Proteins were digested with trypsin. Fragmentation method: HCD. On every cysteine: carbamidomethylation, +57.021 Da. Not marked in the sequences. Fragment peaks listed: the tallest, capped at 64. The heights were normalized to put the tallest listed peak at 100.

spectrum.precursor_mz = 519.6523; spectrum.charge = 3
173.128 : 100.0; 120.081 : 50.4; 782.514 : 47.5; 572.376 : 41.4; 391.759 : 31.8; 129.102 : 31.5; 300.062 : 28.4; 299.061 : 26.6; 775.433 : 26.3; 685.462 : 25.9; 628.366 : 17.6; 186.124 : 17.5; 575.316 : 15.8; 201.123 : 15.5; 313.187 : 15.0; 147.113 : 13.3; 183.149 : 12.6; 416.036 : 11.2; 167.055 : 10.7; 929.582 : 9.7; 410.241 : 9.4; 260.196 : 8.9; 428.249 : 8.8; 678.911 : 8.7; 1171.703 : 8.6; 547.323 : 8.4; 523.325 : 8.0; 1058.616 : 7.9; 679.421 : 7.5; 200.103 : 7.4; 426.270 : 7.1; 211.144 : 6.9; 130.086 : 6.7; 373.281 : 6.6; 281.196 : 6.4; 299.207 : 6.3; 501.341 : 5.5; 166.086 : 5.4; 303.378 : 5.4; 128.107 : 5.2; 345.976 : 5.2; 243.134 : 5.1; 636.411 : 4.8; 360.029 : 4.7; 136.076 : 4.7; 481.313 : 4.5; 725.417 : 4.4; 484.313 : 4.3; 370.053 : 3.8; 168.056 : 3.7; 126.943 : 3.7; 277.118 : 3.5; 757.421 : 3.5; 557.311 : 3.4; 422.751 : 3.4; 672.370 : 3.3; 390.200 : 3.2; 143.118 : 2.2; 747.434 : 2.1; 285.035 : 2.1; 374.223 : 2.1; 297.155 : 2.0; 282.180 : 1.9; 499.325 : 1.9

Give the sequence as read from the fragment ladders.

At charge 3+, a precursor m/z of 519.6523 gives a neutral mass of 1555.935 Da.

Take water plus a proton (19.018) as the start and read the y series from the C-terminus:
y1 147.113: +128.095 = K
y2 260.196: +113.083 = L/I
y3 373.281: +113.085 = L/I
y4 501.341: +128.060 = Q
y5 572.376: +71.035 = A
y6 685.462: +113.086 = L/I
y7 782.514: +97.052 = P
y8 929.582: +147.068 = F
y9 1058.616: +129.034 = E
y10 1171.703: +113.087 = L/I
Delta mass, final y ion to intact peptide (MH+): 385.24 = an unread stretch

b series, read from the N-terminus, beginning at a proton (1.007):
b2 201.123: +200.116 = possibly L/I + S, or T + V (order not shown)
b(n) 499.325: +298.202 = an unread stretch
b(n) 628.366: +129.041 = E
b(n) 775.433: +147.067 = F

Between the cleavages of b 201.123 and y 1171.703, by the precursor mass: 185.12 = possibly G + K (order not shown)

Partial sequence: {200.116}{185.12}LEFPLAQLLK. Any L could be I.

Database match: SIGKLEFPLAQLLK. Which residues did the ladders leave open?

SI weighs 200.116, for the gap of 200.116.
GK weighs 185.116, for the gap of 185.12.
Total: 1555.934 Da calculated, 1555.935 Da from the precursor.

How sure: confident
Matched peaks:
* 147.11 = y1
* 260.20 = y2
* 373.28 = y3
* 501.34 = y4
* 572.38 = y5
* 685.46 = y6
* 782.51 = y7
* 391.76 = y7^2
* 929.58 = y8
* 1058.62 = y9
* 1171.70 = y10
* 678.91 = y12^2
* 201.12 = b2
* 499.33 = b5
* 628.37 = b6
* 775.43 = b7
* 129.10 = y1-H2O
* 130.09 = y1-NH3
* 484.31 = y4-NH3
* 481.31 = b5-H2O
* 757.42 = b7-H2O
* 173.13 = a2
* 183.15 = int PL-CO
* 186.12 = int GK
* 200.10 = int AQ
* 211.14 = int PL
* 243.13 = int LE
* 277.12 = int EF
* 282.18 = int PLA
* 299.21 = int IGK
* 313.19 = int LAQ
* 390.20 = int LEF
* 410.24 = int PLAQ
* 426.27 = int LAQL
* 428.25 = int GKLE
* 523.33 = int PLAQL
* 636.41 = int PLAQLL
* 120.08 = imm. F